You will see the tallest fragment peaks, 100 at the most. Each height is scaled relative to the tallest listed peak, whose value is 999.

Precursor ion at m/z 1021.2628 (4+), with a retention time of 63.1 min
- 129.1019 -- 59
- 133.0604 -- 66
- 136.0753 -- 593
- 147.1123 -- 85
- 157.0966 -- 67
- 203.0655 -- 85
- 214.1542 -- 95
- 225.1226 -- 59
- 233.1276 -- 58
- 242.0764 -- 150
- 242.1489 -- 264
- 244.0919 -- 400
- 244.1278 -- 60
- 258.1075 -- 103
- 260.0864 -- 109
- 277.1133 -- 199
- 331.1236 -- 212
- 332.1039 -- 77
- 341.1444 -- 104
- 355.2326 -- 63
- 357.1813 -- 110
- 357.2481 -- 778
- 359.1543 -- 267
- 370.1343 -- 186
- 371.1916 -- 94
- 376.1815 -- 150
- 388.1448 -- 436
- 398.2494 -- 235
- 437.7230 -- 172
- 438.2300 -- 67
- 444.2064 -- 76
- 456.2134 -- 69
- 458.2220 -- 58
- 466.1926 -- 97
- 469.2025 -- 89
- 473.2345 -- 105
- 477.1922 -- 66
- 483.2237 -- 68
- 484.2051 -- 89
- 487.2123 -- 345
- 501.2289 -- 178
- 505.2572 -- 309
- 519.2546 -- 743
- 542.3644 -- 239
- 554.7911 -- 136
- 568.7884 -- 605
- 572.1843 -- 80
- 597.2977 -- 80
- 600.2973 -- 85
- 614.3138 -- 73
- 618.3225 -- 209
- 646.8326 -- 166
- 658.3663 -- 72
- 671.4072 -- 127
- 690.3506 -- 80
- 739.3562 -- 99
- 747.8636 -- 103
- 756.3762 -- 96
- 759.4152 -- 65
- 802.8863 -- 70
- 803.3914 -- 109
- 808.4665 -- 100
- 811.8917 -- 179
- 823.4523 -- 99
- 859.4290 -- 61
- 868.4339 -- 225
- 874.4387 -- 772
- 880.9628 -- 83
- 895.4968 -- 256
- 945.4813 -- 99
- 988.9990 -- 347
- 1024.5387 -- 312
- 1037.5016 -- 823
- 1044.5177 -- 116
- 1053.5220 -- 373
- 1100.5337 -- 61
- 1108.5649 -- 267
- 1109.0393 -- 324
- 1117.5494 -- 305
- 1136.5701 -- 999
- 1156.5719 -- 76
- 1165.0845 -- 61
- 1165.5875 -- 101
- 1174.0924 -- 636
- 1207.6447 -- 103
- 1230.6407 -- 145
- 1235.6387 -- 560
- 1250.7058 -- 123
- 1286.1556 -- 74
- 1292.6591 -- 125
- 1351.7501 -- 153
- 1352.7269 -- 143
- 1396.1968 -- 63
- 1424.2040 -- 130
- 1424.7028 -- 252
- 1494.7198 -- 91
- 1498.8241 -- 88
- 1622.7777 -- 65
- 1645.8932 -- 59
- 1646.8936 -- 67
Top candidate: AGLRPYTDYVVGSDQILQESEDFFTLIESHEGKPLK (confidence 99%)
Modified residues: none | Monoisotopic mass: 4081.0320 Da | Source protein: Golgi reassembly-stacking protein 1 (GORASP1, Q9BQQ3) | Location: 127-162 | Species: Homo sapiens | Observed mass: 4081.022 Da | Residues whose order the peaks leave open: A1-L3, P5-Y6, G32-K33, P34-L35
Marked peaks: {"147.1123": "y1", "357.2481": "y3", "542.3644": "y5", "671.4072": "y6", "808.4665": "y7", "895.4968": "y8", "1024.5387": "y9", "1250.7058": "y11", "1351.7501": "y12", "1498.8241": "y13", "1645.8932": "y14", "823.4523": "y14 2+", "880.9628": "y15 2+", "945.4813": "y16 2+", "1117.5494": "y19 2+", "1174.0924": "y20 2+", "1230.6407": "y21 2+", "1424.2040": "y25 2+", "242.1489": "b3", "398.2494": "b4", "658.3663": "b6", "759.4152": "b7", "874.4387": "b8", "437.7230": "b8 2+", "1037.5016": "b9", "519.2546": "b9 2+", "1136.5701": "b10", "568.7884": "b10 2+", "1235.6387": "b11", "618.3225": "b11 2+", "1292.6591": "b12", "646.8326": "b12 2+", "690.3506": "b13 2+", "1494.7198": "b14", "747.8636": "b14 2+", "1622.7777": "b15", "811.8917": "b15 2+", "868.4339": "b16 2+", "988.9990": "b18 2+", "1053.5220": "b19 2+", "129.1019": "y1-H2O", "1109.0393": "y19-NH3 2+", "1165.0845": "y20-H2O 2+", "1165.5875": "y20-NH3 2+", "1286.1556": "y22-NH3 2+", "739.3562": "b14-NH3 2+", "802.8863": "b15-H2O 2+", "859.4290": "b16-H2O 2+", "1044.5177": "b19-H2O 2+", "214.1542": "a3", "1207.6447": "a11", "157.0966": "int VG", "203.0655": "int SD", "242.0764": "int GSD-H2O", "244.0919": "int DQ", "244.1278": "int VGS", "258.1075": "int QE", "260.0864": "int GSD", "331.1236": "int SDQ", "355.2326": "int QIL", "359.1543": "int VGSD", "371.1916": "int LQE", "388.1448": "int GSDQ", "444.2064": "int SDQI", "458.2220": "int LQES", "136.0753": "immonium Y", "803.3914": "b15-H2O 2+ isotope", "1424.7028": "y25 2+ isotope", "1646.8936": "y14 isotope"}

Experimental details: This sample is of Homo sapiens origin. Fragmentation was done with HCD.